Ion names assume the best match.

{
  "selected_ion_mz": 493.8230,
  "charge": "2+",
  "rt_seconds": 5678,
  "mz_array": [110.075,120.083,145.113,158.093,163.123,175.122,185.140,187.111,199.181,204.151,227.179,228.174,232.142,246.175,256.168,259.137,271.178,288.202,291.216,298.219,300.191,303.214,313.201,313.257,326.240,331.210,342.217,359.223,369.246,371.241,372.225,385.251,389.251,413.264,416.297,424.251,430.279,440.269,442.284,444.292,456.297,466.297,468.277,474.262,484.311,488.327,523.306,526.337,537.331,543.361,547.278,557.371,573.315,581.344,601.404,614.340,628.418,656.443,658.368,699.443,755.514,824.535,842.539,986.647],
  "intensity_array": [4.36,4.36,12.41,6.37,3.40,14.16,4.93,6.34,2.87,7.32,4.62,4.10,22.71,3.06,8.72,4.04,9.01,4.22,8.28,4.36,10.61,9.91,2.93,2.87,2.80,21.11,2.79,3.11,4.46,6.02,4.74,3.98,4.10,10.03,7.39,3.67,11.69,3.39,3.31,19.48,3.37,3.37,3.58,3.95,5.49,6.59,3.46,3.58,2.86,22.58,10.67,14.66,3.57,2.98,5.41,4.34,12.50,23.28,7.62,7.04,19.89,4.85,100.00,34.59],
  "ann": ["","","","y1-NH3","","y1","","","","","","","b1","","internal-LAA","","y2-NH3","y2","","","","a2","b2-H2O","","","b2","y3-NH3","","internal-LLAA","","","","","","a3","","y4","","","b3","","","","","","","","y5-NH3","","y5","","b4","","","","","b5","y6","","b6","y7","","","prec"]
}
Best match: [iTRAQ4plex]-SVLLAALR - secure, 99%
PTMs: an iTRAQ 4-plex tag on the N-terminus | Chemical formula: C42[13C]3H83N12[15N]O11 | Bond coverage: 7 of 7 | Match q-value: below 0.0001 | From protein: NADH-quinone oxidoreductase subunit NuoE (DN052_09470, A0A2W1KFZ1) | Taxon: Acidithiobacillus ferrooxidans | Measured neutral mass: 985.631 Da

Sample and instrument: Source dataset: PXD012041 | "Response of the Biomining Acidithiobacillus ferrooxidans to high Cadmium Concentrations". The sample comes from Acidithiobacillus ferrooxidans ATCC 53993. Experimental condition: strain: ATCC 53993; material: cells; itraq mix: control (114), adapted to 100 mM CdSO4 (115), 60 min shock in 75 mM CdSO4 (116). The peptides come from proteins digested with trypsin. Analysis was carried out on TripleTOF 5600.